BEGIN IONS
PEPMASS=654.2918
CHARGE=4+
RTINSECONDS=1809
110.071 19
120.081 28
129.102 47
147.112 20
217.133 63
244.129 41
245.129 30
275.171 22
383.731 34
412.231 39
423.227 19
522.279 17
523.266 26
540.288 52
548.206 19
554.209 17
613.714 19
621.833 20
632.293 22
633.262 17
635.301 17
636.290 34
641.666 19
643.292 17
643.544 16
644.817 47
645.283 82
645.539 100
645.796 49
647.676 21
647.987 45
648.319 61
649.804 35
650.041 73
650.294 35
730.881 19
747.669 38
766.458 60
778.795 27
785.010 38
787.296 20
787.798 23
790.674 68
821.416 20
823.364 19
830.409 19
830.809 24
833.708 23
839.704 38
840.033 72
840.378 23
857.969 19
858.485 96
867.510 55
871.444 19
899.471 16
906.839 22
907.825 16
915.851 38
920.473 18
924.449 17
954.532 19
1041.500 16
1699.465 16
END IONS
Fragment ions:
| m/z | ion |
|---|---|
| 650.041 | prec-NH3++++ |
| 840.033 | y21+++ isotope |
| 790.674 | y20+++ |
| 217.133 | a2 |
| 766.458 | y6 |
| 867.510 | y7 |
| 540.288 | y4 |
| 129.102 | y1-H2O |
| 412.231 | y3 |
| 915.851 | b16-H2O++ |
| 747.669 | y19+++ |
| 839.704 | y21+++ |
| 650.294 | prec-NH3++++ isotope |
| 383.731 | y6++ |
| 245.129 | b2 |
| 120.081 | imm. F |
| 778.795 | b13-NH3++ |
| 523.266 | y4-NH3 |
| 830.809 | b14++ |
| 787.798 | b13++ isotope |
| 275.171 | y2 |
| 621.833 | y11++ |
| 147.112 | y1 |
| 787.296 | b13++ |
| 954.532 | y8 |
| 730.881 | y13++ |
| 823.364 | b21+++ |
| 110.071 | imm. H |
| 522.279 | y4-H2O |
Best hit: PFEC[Carbamidomethyl]C[Carbamidomethyl]DC[Carbamidomethyl]GKAFSNSSTLIQHQK
Est. probability: 99%
Other possibilities: none
Calculated monoisotopic mass: 2613.1410 Da; Matched intensity: 49%; Measured neutral mass: 2613.138 Da

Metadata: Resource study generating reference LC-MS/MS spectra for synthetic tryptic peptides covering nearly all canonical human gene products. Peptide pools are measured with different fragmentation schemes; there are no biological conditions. Sample conditions: run type: standard. The method of fragmentation was HCD. No biological sample was used; the peptides were synthesised.